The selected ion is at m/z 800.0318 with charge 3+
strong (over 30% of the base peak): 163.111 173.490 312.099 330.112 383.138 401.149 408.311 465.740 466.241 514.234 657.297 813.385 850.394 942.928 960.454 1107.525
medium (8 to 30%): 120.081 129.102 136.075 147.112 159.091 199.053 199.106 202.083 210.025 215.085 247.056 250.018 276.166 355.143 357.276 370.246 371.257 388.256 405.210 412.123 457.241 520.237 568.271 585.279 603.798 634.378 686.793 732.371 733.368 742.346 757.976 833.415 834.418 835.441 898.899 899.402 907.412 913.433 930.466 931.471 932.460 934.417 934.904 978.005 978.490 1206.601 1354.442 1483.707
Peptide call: C[Pyro-carbamidomethyl]VSALANSEGGYVFFGVHDETR (0.70); or another sequence or form (0.30)
Peak identities: 276.17 y(2) | 405.21 y(3) | 520.24 y(4) | 657.30 y(5) | 813.39 y(7) | 960.45 y(8) | 1107.53 y(9) | 1206.60 y(10) | 603.80 y(10)^2+ | 1483.71 y(13) | 742.35 y(13)^2+ | 850.39 y(15)^2+ | 907.41 y(16)^2+ | 942.93 y(17)^2+ | 330.11 b(3) | 401.15 b(4) | 514.23 b(5) | 898.90 y(16)-NH3^2+ | 934.42 y(17)-NH3^2+ | 312.10 b(3)-H2O | 383.14 b(4)-H2O | 215.09 a(2) | 202.08 NS internal | 120.08 F immonium | 136.08 Y immonium | 899.40 y(16)-NH3^2+ isotope

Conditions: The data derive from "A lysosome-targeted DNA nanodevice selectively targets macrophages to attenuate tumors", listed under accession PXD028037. The sample comes from Mus musculus. Enzyme used for proteolysis: trypsin. The measurements used Orbitrap Fusion Lumos as the mass spectrometer and HCD for fragmentation.